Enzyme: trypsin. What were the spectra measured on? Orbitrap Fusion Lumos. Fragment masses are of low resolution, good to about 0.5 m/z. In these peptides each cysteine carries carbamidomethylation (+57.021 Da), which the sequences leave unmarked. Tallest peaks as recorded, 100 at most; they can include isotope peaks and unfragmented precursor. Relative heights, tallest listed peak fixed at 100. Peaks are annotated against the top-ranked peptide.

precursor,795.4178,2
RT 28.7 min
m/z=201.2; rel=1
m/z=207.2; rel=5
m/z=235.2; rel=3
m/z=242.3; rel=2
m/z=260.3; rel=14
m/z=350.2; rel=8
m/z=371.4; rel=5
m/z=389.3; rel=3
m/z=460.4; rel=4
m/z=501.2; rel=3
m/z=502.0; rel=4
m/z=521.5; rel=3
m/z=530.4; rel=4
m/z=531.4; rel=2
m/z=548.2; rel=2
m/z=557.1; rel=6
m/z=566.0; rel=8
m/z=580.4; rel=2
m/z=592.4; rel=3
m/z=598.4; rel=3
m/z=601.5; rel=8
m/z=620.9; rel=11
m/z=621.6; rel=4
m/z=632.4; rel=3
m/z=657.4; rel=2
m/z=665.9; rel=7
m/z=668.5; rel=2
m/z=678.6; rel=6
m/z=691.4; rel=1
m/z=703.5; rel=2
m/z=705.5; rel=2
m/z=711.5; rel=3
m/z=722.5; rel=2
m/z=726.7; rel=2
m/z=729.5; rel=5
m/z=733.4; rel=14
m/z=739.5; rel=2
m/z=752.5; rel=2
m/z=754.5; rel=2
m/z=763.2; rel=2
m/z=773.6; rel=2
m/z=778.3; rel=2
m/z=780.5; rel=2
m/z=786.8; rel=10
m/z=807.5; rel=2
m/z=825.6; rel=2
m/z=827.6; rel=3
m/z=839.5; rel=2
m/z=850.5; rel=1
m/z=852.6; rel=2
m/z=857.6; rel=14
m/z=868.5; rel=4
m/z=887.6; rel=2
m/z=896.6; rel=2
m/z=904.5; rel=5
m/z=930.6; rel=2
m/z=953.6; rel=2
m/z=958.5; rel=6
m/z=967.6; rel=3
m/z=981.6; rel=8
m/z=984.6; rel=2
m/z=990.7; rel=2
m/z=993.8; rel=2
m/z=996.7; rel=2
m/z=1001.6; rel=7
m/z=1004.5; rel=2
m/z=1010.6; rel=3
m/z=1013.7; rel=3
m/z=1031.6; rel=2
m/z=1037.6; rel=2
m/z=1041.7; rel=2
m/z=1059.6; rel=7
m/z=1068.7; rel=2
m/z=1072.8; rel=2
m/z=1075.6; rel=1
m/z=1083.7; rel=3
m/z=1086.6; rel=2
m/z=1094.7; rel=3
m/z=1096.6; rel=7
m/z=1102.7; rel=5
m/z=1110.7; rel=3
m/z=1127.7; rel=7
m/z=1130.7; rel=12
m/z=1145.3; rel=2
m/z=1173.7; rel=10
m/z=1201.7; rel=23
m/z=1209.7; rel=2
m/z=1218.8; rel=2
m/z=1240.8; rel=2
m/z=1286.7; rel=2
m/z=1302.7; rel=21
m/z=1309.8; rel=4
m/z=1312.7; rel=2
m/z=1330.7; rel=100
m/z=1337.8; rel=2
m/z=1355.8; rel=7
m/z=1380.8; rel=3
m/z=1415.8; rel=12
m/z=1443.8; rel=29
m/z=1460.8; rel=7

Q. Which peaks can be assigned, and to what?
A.
y2+ +LK 260.3
y3+ +E 389.3
y4+ +A 460.4
y6+ +TA 632.4
y9+ +PGA 857.6
y10+ +R 1013.7
y11+ +N 1127.7
y12+ +I 1240.8
y12++ 620.9
y13+ +D 1355.8
b2+ +SF 235.2
b3+ +D 350.2
b6+ +INR 733.4
b8+ +PG 887.6
b9+ +A 958.5
b10+ +T 1059.6
b11+ +A 1130.7
b11++ 566.0
b12+ +A 1201.7
b13+ +E 1330.7
b14+ +L 1443.8
y3-H2O+ 371.4
y11-NH3+ 1110.7
b10-H2O+ 1041.7
b13-H2O+ 1312.7
a2+ 207.2
a10+ 1031.6
a11+ 1102.7
a12+ 1173.7
a13+ 1302.7
a14+ 1415.8
precursor-H2O++ 786.8

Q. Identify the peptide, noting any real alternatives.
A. SFDINRPGATAAELK
Estimated probability: 99%

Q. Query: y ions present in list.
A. y2, y3, y4, y6, y9, y10, y11, y12 and y13.

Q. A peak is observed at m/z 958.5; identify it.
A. m/z 958.5: b9+, the first 9 residues (SFDINRPGA), charge 1+.